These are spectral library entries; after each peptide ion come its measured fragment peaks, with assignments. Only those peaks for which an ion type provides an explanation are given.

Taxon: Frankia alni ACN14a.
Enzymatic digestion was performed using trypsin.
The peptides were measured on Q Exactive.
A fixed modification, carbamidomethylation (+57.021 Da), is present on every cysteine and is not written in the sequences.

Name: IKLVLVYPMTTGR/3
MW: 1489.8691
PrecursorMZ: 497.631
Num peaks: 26
136.076 100 immonium Y
175.119 19 y1
185.165 8 internal-LV-CO
201.106 15 internal-PM-CO
213.160 13 internal-LV
229.099 8 internal-PM
232.140 4 y2
242.188 5 b2
312.228 4 internal-VLV
322.663 9 y6-H2O 2+
326.244 11 internal-LVL
331.668 43 y6 2+
333.188 8 y3
413.198 4 y7 2+
425.312 5 internal-LVLV
434.236 49 y4
454.341 9 b4
547.266 4 y5-H2O
565.276 34 y5
567.424 10 b5
644.321 6 y6-H2O
645.302 5 y6-NH3
662.330 90 y6
666.492 18 b6
825.388 7 y7
829.550 6 b7
How sure: almost certain